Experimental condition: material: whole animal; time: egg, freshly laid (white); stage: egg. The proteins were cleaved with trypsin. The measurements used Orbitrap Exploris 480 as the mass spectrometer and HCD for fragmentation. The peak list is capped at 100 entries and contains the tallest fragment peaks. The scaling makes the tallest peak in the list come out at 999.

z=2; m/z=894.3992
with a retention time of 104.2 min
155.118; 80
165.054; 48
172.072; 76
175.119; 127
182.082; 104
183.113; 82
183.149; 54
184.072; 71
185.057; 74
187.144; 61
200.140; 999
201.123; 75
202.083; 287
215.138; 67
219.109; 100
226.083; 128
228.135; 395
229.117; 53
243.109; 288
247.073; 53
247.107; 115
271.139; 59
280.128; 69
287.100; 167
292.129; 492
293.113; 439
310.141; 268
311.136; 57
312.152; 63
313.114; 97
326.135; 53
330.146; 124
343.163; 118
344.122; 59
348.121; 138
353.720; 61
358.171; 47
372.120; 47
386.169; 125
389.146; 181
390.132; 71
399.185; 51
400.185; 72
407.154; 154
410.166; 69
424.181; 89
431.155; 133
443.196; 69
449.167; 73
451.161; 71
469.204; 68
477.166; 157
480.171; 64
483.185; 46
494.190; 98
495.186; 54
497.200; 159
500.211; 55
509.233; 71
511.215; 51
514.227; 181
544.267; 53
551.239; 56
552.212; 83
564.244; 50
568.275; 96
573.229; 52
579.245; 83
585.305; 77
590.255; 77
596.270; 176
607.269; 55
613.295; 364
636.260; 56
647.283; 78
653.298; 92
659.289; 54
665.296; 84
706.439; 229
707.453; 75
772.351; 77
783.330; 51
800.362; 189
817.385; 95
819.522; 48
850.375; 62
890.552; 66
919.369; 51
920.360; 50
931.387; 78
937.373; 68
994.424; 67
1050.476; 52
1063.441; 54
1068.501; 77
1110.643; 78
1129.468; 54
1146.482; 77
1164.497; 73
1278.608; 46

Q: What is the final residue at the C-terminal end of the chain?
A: Residue: tyrosine (Y).

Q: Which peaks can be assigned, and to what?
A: 182.082 is y1, 200.140 is a2, 228.135 is b2, 271.139 is internal-GNV, 287.100 is internal-DGN, 292.129 is y2-H2O, 293.113 is y2-NH3, 310.141 is y2, 326.135 is b3-NH3, 343.163 is b3, 348.121 is internal-MDT, 386.169 is internal-DGNV, 400.185 is b4, 407.154 is y3-NH3, 424.181 is y3, 494.190 is y4-NH3, 497.200 is b5-NH3, 511.215 is y4, 514.227 is b5, 596.270 is b6-NH3, 607.269 is y5-NH3, 613.295 is b6, 653.298 is b7-NH3, 800.362 is b8-NH3, 817.385 is b8, 1063.441 is b10, 1146.482 is b11-H2O, 1164.497 is b11

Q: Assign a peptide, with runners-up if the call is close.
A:
1. NIDGNVGFMDTLSNQY [0.99]

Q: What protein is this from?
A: Vitellogenin (VG, Q27309), residues 988 to 1003; number of other genes with the same peptide: 1.

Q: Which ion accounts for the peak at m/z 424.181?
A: m/z 424.181 corresponds to y3, i.e. the last 3 residues (NQY), charge 1+.

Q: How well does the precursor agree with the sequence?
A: The calculated value is m/z 894.3989, and the resulting error is +0.4 ppm.